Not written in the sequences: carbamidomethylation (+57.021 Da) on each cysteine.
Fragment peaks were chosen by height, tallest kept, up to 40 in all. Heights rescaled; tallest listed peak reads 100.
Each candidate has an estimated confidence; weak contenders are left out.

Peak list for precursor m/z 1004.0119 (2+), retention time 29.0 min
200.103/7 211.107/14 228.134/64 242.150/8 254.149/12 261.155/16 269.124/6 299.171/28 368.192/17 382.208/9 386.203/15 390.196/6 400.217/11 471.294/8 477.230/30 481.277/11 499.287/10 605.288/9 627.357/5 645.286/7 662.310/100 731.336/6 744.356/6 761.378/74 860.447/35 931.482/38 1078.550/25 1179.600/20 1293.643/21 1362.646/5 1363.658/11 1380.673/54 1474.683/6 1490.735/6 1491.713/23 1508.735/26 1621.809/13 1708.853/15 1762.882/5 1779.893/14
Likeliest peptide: VQASLQSNTFAVVGQSENK (confidence 99%)
Modifications: none; Molecular formula: C85H139N25O31; Calculated monoisotopic mass: 2006.0069 Da; Precursor mass error: +1.2 ppm; Intensity explained: 93%; Cleavages seen: 16 of 18; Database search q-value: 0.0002; Source protein: Transcription factor BTF3 (pdam_00015091, A0A3M6UMN4); Protein positions: 86-104; Neutral mass: 2006.009 Da
Matched peaks:
- 261.155: y_2
- 390.196: y_3
- 477.230: y_4
- 605.288: y_5
- 662.310: y_6
- 761.378: y_7
- 860.447: y_8
- 931.482: y_9
- 1078.550: y_10
- 1179.600: y_11
- 1293.643: y_12
- 1380.673: y_13
- 1508.735: y_14
- 1621.809: y_15
- 1708.853: y_16
- 1779.893: y_17
- 228.134: b_2
- 299.171: b_3
- 386.203: b_4
- 499.287: b_5
- 645.286: y_6-NH3
- 744.356: y_7-NH3
- 1363.658: y_13-NH3
- 1490.735: y_14-H2O
- 1491.713: y_14-NH3
- 211.107: b_2-NH3
- 368.192: b_4-H2O
- 481.277: b_5-H2O
- 471.294: a_5
- 200.103: internal QA
- 242.150: internal LQ
- 400.217: internal QASL

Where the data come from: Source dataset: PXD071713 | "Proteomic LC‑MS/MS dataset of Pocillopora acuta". Sample source (organism): Pocillopora acuta. Conditions of this sample: material: whole larvae (pool of 10); time: planula larva. Digestion enzyme: trypsin. Acquired on Q Exactive HF with HCD.